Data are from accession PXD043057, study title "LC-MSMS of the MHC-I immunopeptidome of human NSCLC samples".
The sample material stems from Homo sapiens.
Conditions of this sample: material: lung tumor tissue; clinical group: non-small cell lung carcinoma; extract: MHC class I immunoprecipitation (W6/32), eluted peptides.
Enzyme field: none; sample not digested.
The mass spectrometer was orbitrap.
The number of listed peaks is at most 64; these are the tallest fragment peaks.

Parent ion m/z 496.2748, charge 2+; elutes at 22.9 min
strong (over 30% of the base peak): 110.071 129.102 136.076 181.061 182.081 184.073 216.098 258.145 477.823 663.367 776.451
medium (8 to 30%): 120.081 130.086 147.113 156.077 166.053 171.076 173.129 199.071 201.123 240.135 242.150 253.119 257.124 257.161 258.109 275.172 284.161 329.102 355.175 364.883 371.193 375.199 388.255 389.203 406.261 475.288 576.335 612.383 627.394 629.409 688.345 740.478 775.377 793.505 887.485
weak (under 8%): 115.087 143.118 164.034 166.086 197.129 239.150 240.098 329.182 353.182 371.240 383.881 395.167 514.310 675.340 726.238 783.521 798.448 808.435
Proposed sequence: SQISTSIQK
ID confidence: 99%
Competing matches: n/a
Modified residues: none; Elemental formula: C41H74N12O16; Precursor error: +0.5 ppm; Cleavages seen: 7 of 8; Taxon: Homo sapiens
Fragment ions: 216.098 b2, 129.102 y1-18, 663.367 y6, 776.451 y7, 258.145 y2-17, 275.172 y2, 257.161 y2-18, 147.113 y1, 130.086 y1-17, 199.071 b2-17, 475.288 y4, 576.335 y5, 388.255 y3, 389.203 internal-ISTS, 887.485 y8-17, 329.182 b3